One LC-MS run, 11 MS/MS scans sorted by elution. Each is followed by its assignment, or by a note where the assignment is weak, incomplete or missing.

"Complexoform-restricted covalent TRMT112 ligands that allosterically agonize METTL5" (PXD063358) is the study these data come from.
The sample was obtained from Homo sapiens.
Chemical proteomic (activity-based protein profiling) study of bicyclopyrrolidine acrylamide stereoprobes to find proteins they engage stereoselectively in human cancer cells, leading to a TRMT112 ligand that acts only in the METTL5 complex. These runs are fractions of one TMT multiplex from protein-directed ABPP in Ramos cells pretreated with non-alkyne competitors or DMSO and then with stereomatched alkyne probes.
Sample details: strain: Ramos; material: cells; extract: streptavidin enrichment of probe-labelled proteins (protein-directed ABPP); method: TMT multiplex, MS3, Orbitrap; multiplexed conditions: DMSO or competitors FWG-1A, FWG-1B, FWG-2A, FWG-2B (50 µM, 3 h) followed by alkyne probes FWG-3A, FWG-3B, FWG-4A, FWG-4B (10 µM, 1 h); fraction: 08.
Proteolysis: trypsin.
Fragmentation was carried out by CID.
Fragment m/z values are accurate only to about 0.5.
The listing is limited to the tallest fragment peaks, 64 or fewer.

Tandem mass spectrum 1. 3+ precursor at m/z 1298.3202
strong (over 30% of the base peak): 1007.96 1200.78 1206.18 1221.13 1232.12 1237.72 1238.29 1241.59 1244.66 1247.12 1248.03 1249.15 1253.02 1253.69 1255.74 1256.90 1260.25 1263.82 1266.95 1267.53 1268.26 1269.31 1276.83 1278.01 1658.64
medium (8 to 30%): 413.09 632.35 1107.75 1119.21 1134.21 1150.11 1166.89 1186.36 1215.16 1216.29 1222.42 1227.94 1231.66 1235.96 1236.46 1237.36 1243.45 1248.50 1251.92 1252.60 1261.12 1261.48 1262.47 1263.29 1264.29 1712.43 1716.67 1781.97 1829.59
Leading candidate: unidentified

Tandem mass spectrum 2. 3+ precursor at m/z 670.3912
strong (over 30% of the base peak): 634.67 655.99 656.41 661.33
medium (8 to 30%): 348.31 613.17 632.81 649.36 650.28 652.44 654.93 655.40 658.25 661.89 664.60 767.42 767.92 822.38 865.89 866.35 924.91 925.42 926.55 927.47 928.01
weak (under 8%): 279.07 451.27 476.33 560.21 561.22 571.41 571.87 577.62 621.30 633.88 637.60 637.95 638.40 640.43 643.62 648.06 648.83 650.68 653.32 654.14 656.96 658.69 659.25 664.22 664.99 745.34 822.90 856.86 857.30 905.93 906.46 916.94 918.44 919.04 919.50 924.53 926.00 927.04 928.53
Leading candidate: no confident match

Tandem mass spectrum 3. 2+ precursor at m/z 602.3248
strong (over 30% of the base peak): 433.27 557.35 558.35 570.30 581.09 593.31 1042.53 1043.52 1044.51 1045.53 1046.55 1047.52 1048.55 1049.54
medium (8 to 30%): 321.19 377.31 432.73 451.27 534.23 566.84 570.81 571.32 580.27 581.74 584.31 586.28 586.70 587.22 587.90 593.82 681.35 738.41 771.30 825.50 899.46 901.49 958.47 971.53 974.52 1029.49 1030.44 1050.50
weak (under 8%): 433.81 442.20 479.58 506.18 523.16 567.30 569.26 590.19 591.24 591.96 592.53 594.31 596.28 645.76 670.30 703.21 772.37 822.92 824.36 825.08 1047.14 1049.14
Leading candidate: (+304.21)-QTFGYGAR, probability 0.90
Calculated monoisotopic mass: 1202.6369 Da
Precursor error: -1.5 ppm
Taxon: Homo sapiens
Stretches of unproven order: none
Fragment annotation: 433.27: b1, 523.16: y5, 534.23: b2, 593.31: p-H2O++, 670.30: y6, 681.35: b3, 738.41: b4, 771.30: y7, 772.37: y7 isotope, 901.49: b5, 958.47: b6, 1029.49: b7, 1030.44: b7 isotope

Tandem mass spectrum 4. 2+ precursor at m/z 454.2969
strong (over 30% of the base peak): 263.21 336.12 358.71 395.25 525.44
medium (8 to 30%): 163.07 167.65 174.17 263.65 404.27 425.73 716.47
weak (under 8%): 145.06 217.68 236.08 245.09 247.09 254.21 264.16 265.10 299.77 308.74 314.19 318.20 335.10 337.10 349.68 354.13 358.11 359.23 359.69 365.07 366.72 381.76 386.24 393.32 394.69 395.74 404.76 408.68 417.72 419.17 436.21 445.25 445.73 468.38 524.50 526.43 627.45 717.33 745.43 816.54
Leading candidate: no confident match

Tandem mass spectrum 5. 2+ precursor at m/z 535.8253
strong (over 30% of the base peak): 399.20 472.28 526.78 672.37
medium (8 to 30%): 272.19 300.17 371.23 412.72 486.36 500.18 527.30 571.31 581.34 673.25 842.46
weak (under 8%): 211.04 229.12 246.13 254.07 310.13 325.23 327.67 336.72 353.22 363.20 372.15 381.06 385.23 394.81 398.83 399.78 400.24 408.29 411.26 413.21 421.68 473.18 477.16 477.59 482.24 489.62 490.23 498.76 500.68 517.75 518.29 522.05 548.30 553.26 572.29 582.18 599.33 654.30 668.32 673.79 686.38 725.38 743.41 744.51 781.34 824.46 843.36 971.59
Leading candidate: none found

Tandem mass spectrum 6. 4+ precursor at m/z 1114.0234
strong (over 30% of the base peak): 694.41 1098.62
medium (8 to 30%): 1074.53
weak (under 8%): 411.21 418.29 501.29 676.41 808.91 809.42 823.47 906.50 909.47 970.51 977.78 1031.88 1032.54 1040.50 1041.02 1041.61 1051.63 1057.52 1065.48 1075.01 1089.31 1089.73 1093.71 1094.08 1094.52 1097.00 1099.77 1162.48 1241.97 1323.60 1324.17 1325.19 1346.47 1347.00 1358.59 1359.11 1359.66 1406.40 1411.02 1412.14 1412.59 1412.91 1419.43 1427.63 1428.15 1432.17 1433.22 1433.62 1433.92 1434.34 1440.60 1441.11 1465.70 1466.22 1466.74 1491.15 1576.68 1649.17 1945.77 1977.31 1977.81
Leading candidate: (+304.21)-LSGNM(+15.99)FSTGSGNTYAYGVMDSGYRPNLSPEEAYDLGRR, probability 0.90
Calculated monoisotopic mass: 4452.0712 Da
Precursor error: -1.5 ppm
Taxon: Homo sapiens
Stretches of unproven order: S2-N4, T8-G11, N12-D34, L35-R38
Fragment annotation: 418.29: b1, 501.29: y4, 676.41: b4, 823.47: b5, 970.51: b6, 1057.52: b7, 1074.53: y29-H2O+++ or y29-NH3+++, 1359.66: b11

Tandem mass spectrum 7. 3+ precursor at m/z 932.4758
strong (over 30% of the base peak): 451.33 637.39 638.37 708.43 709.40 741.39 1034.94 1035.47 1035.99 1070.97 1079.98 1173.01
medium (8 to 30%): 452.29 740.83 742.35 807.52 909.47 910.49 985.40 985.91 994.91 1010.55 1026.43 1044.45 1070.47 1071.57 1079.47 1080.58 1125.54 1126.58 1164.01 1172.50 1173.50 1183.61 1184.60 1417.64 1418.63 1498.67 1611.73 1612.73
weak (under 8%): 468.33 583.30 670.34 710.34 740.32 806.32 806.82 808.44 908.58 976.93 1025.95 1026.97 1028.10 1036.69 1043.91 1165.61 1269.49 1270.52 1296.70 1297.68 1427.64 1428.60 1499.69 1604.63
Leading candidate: no confident match

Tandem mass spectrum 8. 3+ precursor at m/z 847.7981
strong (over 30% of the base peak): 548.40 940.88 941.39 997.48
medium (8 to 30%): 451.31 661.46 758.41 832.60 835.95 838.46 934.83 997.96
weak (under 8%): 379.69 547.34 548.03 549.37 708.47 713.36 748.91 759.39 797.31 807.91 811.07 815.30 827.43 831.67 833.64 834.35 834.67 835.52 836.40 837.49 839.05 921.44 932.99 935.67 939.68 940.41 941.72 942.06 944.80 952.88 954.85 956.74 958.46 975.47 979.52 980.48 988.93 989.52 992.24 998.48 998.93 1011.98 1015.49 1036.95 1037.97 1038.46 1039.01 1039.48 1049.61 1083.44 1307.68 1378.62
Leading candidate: (+304.21)-FLDGNELTLADC(+57.02)NLLPK(+304.21), probability 0.90
Calculated monoisotopic mass: 2540.3806 Da
Precursor error: -3.2 ppm
Taxon: Homo sapiens
Stretches of unproven order: F1-L9, D11-C12, N13-L14
Fragment annotation: 451.31: y1, 548.40: y2, 549.37: y2 isotope, 661.46: y3, 827.43: b12++, 940.88: b14++, 997.48: b15++, 1307.68: b9, 1378.62: b10

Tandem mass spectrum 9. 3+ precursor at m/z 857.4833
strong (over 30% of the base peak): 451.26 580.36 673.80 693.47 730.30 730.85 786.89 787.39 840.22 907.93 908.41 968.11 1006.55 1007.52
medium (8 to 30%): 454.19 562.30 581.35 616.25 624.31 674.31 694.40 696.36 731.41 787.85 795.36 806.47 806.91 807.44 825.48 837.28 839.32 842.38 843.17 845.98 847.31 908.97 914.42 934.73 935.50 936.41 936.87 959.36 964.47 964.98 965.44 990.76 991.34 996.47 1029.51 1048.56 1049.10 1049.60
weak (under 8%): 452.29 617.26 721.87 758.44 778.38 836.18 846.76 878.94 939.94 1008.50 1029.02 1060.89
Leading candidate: no peptide assigned

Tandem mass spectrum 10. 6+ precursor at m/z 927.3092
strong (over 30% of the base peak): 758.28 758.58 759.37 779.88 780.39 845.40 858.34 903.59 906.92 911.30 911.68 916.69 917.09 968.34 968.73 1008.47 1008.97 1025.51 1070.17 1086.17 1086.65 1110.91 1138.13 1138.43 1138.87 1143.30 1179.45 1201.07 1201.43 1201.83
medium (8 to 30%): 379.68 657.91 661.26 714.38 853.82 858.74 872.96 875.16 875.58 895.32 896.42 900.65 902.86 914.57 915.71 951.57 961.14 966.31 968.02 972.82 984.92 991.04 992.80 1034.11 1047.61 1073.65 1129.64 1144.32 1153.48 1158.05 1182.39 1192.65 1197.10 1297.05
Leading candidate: no peptide assigned

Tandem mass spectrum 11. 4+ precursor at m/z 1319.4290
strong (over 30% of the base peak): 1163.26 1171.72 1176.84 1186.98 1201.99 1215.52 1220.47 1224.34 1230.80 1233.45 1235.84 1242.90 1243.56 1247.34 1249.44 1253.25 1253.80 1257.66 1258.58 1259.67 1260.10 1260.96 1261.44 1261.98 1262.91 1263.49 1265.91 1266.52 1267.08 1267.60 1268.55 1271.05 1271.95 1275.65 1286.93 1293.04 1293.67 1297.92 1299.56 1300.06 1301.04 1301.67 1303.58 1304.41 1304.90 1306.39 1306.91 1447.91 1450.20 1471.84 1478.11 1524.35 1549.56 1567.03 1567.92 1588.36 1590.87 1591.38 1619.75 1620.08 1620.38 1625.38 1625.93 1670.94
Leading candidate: unknown